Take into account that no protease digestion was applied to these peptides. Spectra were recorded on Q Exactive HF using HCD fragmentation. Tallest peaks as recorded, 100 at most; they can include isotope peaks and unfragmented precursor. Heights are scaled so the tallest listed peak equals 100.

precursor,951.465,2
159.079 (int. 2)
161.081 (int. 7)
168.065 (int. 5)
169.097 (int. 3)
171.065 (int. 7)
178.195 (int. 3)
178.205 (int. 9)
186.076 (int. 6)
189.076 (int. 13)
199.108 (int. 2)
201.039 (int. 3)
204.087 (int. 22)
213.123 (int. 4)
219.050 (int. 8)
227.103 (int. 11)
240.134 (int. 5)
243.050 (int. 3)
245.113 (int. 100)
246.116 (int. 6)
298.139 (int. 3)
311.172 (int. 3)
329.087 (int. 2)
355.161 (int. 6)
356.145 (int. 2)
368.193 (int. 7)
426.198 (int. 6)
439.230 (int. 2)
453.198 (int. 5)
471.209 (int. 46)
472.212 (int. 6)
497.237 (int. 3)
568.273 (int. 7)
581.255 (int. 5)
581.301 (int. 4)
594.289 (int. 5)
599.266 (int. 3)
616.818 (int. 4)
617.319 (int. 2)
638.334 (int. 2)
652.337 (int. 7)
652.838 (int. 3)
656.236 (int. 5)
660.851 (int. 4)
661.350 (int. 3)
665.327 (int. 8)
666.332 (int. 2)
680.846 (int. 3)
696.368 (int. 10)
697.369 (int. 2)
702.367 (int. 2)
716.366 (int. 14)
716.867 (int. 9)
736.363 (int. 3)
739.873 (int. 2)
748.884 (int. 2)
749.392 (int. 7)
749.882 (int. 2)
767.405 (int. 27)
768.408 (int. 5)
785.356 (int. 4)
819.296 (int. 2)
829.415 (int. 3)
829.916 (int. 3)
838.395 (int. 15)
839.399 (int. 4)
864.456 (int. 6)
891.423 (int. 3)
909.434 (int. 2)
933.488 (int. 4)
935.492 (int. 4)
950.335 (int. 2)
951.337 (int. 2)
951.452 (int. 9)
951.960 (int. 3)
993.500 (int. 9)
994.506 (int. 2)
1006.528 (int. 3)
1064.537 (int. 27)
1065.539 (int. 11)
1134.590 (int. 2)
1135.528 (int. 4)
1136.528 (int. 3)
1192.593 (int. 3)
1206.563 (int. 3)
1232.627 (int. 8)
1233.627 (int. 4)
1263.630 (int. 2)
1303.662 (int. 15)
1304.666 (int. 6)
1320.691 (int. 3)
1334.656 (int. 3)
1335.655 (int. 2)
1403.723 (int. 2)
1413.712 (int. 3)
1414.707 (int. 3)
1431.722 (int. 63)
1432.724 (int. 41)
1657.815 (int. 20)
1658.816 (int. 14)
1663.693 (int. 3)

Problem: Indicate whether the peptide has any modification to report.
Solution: No, none.

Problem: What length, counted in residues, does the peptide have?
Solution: Residue count: 20.

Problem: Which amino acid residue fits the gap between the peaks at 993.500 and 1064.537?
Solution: Delta = 71.037; match: alanine (A) (residue mass 71.037).

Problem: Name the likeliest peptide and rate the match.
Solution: APAADAAKAPEAPAAQPEPE [high, 99%]

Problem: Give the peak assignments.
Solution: {"245.11": "y2", "471.21": "y4", "599.27": "y5", "838.40": "y8", "909.43": "y9", "1135.53": "y11", "1206.56": "y12", "1334.66": "y13", "169.10": "b2", "240.13": "b3", "311.17": "b4", "426.20": "b5", "497.24": "b6", "568.27": "b7", "696.37": "b8", "767.41": "b9", "864.46": "b10", "993.50": "b11", "1064.54": "b12", "581.30": "b13^2", "1232.63": "b14", "616.82": "b14^2", "1303.66": "b15", "652.34": "b15^2", "1431.72": "b16", "716.37": "b16^2", "1657.82": "b18", "829.42": "b18^2", "227.10": "y2-H2O", "356.15": "y3-H2O", "453.20": "y4-H2O", "581.26": "y5-H2O", "891.42": "y9-H2O", "749.39": "b9-H2O", "1413.71": "b16-H2O", "1403.72": "a16", "298.14": "APE internal", "355.16": "QPE internal", "368.19": "PAAQ internal", "594.29": "PAAQPE internal", "246.12": "y2 M+1", "472.21": "y4 M+1", "617.32": "b14^2 M+1", "652.84": "b15^2 M+1", "697.37": "b8 M+1", "716.87": "b16^2 M+1", "768.41": "b9 M+1", "829.92": "b18^2 M+1", "839.40": "y8 M+1", "994.51": "b11 M+1", "1065.54": "b12 M+1", "1136.53": "y11 M+1", "1233.63": "b14 M+1", "1304.67": "b15 M+1", "1335.66": "y13 M+1", "1414.71": "b16-H2O M+1", "1432.72": "b16 M+1", "1658.82": "b18 M+1"}

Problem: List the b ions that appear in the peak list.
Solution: b2, b3, b4, b5, b6, b7, b8, b9, b10, b11, b12, b13, b14, b15, b16 and b18.

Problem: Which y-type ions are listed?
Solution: y2, y4, y5, y8, y9, y11, y12 and y13.

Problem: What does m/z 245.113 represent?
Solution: m/z 245.113 corresponds to y2, i.e. the last 2 residues (PE), charge 1+.